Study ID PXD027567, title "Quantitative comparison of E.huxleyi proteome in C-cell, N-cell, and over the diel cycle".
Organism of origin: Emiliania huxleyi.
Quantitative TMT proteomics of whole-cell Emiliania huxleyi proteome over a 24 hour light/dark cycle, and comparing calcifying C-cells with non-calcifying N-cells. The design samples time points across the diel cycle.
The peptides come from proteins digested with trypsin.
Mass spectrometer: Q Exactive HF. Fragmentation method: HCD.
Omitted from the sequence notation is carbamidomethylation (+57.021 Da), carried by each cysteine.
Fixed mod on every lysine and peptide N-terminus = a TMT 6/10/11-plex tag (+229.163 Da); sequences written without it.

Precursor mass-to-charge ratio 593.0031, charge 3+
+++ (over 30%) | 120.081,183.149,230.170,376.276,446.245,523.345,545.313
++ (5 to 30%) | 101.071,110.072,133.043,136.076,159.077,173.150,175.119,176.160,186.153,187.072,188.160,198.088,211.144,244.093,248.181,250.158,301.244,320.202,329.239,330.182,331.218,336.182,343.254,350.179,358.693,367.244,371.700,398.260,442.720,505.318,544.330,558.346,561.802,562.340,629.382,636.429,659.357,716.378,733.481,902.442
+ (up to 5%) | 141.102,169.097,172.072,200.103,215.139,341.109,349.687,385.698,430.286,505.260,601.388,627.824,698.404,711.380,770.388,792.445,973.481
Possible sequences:
#1 TDVNGADAAPLFK (confident)
Modified residues: only the fixed ones
Calculated mass: 1775.9823 Da
Explained intensity: 64%
Bond coverage: 11 of 12
Residues the ladder does not order: A6-D7
Annotated peaks:
- y1, 376.276
- y2, 523.345
- y3, 636.429
- y4, 733.481
- y4(2+), 367.244
- b1, 331.218
- b2, 446.245
- b3, 545.313
- b4, 659.357
- b5, 716.378
- b7, 902.442
- b8, 973.481
- b6-NH3, 770.388
- internal-AP-CO, 141.102
- internal-AD-CO, 159.077
- internal-AP, 169.097
- internal-NG, 172.072
- internal-PL-CO, 183.149
- internal-AD, 187.072
- internal-PL, 211.144
- internal-GAD, 244.093
- imm. F, 120.081
- intact tag, 230.170